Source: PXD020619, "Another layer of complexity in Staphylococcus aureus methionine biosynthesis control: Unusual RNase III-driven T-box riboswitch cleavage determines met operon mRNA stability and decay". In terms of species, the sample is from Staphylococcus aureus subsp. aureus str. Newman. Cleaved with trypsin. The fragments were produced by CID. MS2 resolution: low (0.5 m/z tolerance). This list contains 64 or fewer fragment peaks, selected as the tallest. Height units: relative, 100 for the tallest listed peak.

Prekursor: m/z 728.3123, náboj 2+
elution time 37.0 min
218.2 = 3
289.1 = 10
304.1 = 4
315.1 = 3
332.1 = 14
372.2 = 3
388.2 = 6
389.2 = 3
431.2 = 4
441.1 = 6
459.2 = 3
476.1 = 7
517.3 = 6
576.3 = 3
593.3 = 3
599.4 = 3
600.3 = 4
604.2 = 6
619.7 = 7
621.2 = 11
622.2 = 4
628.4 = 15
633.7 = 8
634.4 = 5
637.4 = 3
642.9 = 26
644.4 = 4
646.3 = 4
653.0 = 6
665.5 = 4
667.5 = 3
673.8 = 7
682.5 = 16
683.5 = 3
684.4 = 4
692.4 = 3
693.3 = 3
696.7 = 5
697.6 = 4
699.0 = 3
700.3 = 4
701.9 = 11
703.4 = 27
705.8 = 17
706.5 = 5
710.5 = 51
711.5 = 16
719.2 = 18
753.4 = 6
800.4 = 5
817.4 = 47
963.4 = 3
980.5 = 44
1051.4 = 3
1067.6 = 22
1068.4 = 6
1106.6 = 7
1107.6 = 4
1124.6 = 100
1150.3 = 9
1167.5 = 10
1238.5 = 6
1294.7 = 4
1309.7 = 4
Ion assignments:
- 218.2: y(2) +AK
- 289.1: y(3) +A
- 388.2: y(4) +V
- 517.3: y(5) +E
- 646.3: y(6) +E
- 703.4: y(7) +G
- 817.4: y(8) +N
- 980.5: y(9) +Y
- 1067.6: y(10) +S
- 1124.6: y(11) +G
- 642.9: y(12)++ +C(cam)
- 332.1: b(2) +(cam)-NC(cam)
- 389.2: b(3) +G
- 476.1: b(4) +S
- 753.4: b(6) +YN
- 1068.4: b(9) +GEE
- 1167.5: b(10) +V
- 1238.5: b(11) +A
- 1309.7: b(12) +A
- 628.4: y(6)-H2O
- 800.4: y(8)-NH3
- 963.4: y(9)-NH3
- 1106.6: y(11)-H2O
- 633.7: y(12)-H2O++
- 315.1: b(2)-NH3
- 372.2: b(3)-NH3
- 459.2: b(4)-NH3
- 621.2: b(5)-H2O
- 1051.4: b(9)-NH3
- 1150.3: b(10)-NH3
- 304.1: a(2)
- 719.2: p-H2O++
Best hit: (cam)-NC(cam)GSYNGEEVAAK
ID confidence: 0.60
Measured neutral mass: 1454.610 Da